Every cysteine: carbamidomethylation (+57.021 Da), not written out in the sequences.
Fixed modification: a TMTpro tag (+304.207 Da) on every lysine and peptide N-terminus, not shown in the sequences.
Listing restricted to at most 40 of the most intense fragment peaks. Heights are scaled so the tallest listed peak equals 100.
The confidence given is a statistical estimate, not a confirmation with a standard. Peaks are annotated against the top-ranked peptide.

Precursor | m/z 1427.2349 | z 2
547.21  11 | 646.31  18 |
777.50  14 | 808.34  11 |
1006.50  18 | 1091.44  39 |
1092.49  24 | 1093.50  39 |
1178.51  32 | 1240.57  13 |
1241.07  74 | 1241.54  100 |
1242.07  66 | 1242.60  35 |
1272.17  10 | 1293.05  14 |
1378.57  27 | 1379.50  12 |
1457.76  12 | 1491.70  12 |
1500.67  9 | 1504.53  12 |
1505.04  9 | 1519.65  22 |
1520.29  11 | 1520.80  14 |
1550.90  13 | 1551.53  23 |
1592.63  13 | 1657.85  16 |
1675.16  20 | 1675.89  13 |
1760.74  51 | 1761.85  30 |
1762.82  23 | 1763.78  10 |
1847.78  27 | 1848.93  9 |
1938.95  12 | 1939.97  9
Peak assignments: 808.34 is y7, 1091.44 is y10 +PGE, 1178.51 is y11 +S, 1378.57 is y13 +SL, 1491.70 is y14 +L, 1592.63 is y15 +T, 1760.74 is y17 +PA, 1847.78 is y18 +S, 547.21 is b2 +EI, 646.31 is b3 +V, 777.50 is b4 +M, 1006.50 is b6 +TQ, 1093.50 is b7 +S, 1675.89 is b13, 1457.76 is b11-H2O, 1657.85 is b13-H2O, 1092.49 is y10 iso1, 1379.50 is y13 iso1, 1761.85 is y17 iso1, 1848.93 is y18 iso1
Hits:
1. EIVMTQSPATLSLSPGETATISCR (45%)
2. EIVMTQSPATLSLSPGETATLSCR (45%)
Neutral mass: 2852.455 Da

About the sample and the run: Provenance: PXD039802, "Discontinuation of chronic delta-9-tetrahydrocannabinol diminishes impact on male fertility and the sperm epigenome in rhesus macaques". Sampled organism(s): Macaca mulatta. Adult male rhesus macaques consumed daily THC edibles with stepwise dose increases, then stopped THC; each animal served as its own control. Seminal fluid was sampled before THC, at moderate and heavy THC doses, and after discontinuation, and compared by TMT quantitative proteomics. Experimental condition: run type: fraction series; material: seminal fluid; mixed conditions: pre-THC, moderate THC, heavy THC and post-discontinuation samples plus pooled reference. Peptides were generated by digestion with trypsin. Acquisition was done on Orbitrap Fusion. Low-resolution MS/MS; allow 0.5 m/z on fragment masses.